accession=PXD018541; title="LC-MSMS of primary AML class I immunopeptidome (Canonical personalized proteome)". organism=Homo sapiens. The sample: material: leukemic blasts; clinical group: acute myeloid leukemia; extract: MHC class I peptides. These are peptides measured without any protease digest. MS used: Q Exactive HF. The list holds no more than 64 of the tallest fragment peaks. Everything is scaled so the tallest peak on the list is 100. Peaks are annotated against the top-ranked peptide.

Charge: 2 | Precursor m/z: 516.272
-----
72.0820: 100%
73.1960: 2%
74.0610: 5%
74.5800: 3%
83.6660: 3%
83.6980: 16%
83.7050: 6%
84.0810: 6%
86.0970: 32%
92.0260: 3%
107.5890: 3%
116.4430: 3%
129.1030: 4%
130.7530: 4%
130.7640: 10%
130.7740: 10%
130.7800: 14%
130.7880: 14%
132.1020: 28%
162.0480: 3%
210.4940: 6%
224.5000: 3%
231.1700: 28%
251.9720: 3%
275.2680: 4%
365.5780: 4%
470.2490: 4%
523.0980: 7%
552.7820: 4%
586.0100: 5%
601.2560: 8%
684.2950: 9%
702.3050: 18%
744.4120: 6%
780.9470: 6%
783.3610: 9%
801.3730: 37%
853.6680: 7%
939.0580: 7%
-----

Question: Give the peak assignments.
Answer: imm V (72.0820), imm T (74.0610), imm K-NH3 (84.0810), imm L/I (86.0970), y1 (132.1020), y2 (231.1700), b5 (601.2560), b6-H2O (684.2950), b6 (702.3050), b7-H2O (783.3610), b7 (801.3730)

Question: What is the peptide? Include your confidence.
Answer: KEDNNTVVL (confidence 0.99)

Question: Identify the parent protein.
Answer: Nuclear receptor coactivator 7 (NCOA7, Q8NI08), residues 42 to 50.

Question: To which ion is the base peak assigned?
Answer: m/z 72.0820: imm V, the immonium ion of valine.

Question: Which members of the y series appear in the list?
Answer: y1 and y2.